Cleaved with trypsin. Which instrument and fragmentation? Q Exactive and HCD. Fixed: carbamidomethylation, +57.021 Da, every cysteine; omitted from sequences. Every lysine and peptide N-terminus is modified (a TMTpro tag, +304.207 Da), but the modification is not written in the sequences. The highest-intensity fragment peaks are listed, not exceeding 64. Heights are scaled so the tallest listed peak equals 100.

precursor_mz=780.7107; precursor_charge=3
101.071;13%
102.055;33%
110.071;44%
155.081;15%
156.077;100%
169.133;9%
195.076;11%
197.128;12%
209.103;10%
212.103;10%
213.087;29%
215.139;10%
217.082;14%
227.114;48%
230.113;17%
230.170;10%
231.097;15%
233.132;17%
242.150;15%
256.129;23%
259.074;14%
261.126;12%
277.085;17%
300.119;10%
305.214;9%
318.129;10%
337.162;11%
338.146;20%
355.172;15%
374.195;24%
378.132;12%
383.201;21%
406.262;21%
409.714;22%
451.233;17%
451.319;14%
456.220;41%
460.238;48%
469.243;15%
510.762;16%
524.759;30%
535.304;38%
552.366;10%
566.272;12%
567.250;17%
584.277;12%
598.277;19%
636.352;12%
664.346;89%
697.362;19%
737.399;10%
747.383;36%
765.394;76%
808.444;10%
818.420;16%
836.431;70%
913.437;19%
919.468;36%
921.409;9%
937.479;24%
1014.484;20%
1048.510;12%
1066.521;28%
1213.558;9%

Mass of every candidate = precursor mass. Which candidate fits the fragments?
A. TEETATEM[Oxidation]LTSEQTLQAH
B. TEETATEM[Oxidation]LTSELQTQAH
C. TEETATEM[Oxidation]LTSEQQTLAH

B: TEETATEM[Oxidation]LTSELQTQAH.

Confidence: 0.99
Fragment annotation:
imm Q	101.071
imm E	102.055
imm H	110.071
y1+	156.077
int LT-H2O	197.128
y2-H2O+	209.103
int QT-H2O	212.103
int ET-H2O	213.087
int LT	215.139
int SE	217.082
y2+	227.114
int QT	230.113
int ET	231.097
int M[Oxidation]L-CO	233.132
int LQ	242.150
int EM[Oxidation]-H2O	259.074
int M[Oxidation]L	261.126
int EM[Oxidation]	277.085
int TSE-H2O	300.119
intact tag	305.214
int TSE	318.129
y3-H2O+	337.162
y3-NH3+	338.146
y3+	355.172
int TEM[Oxidation]	378.132
b1+	406.262
y4+	456.220
b2+	535.304
y5-H2O+	566.272
y5-NH3+	567.250
y5+	584.277
a3+	636.352
b3+	664.346
y6+	697.362
a4+	737.399
b4-H2O+	747.383
b4+	765.394
b5-H2O+	818.420
b5+	836.431
y8+	913.437
b6-H2O+	919.468
b6+	937.479
y9+	1014.484
b7-H2O+	1048.510
b7+	1066.521
b8+	1213.558